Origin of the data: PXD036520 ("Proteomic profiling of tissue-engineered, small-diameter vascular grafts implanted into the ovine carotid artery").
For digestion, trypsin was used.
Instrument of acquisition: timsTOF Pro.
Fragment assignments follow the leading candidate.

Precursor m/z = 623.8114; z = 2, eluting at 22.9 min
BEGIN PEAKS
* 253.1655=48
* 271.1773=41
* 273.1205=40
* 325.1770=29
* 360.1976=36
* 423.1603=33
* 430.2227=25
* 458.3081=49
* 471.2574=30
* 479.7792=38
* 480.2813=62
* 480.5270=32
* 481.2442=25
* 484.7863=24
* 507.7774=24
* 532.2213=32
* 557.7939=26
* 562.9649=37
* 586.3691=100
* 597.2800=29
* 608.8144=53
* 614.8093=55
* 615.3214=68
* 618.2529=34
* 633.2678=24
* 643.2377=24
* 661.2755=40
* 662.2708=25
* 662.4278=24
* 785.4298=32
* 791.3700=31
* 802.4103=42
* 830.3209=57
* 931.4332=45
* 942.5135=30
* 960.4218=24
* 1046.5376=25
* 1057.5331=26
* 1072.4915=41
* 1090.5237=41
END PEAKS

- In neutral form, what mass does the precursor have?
  In daltons, 1245.608, from (m/z − 1.00728) × 2.

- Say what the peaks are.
  y4 458.3081; y5 586.3691; y8^2+ 479.7792; b4 532.2213; b9 1072.4915; y2-NH3 271.1773; y7-NH3 785.4298; y8-NH3^2+ 471.2574; b5-H2O 643.2377; prec-H2O^2+ 614.8093

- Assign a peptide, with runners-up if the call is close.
  (+42.01)-MDRSEQGLLR
ID confidence: very high

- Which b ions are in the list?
  b4 and b9.